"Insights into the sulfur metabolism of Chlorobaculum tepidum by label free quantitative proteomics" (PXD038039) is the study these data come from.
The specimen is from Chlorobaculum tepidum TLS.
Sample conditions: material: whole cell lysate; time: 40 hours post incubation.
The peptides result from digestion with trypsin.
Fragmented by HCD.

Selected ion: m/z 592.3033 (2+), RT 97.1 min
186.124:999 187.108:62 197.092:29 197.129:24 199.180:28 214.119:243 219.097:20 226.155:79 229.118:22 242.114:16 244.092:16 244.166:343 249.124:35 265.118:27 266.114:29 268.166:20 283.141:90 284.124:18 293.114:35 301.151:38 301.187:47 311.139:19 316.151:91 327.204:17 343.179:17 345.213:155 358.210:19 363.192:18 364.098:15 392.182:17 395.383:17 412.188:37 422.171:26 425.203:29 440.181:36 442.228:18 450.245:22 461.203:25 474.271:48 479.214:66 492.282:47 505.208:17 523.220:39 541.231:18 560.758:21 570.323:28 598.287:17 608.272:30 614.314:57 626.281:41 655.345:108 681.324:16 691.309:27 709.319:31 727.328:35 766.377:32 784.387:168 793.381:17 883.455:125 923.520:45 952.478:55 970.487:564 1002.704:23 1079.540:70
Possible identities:
* NVSVEYFTPK (0.99)
Modifications: none
Chemical formula: C55H82N12O17
Backbone bonds with an ion: 7 of 9
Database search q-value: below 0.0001
Source protein: Penicillin-binding protein 1 (ponA, Q8KFZ4)
Taxon: Chlorobaculum tepidum
Precursor neutral mass: 1182.592 Da
Order not fixed by the main ion series: N1-V2, P9-K10
Peak annotations: y2 = 244.17 | y3 = 345.21 | y4 = 492.28 | y5 = 655.35 | y6 = 784.39 | y7 = 883.46 | y7(2+) = 442.23 | y8 = 970.49 | b2 = 214.12 | b3 = 301.15 | y2-H2O = 226.16 | y3-H2O = 327.20 | y4-H2O = 474.27 | y6-H2O = 766.38 | y8-H2O = 952.48 | b2-NH3 = 197.09 | b3-H2O = 283.14 | b3-NH3 = 284.12 | a2 = 186.12 | int VS = 187.11 | int VE = 229.12 | int FT = 249.12 | int EY-CO = 265.12 | int EY = 293.11 | int YF = 311.14 | int SVE = 316.15 | int VEY = 392.18 | int YFT = 412.19 | int EYF-H2O = 422.17 | int EYF = 440.18 | int SVEY = 479.21 | int EYFT = 541.23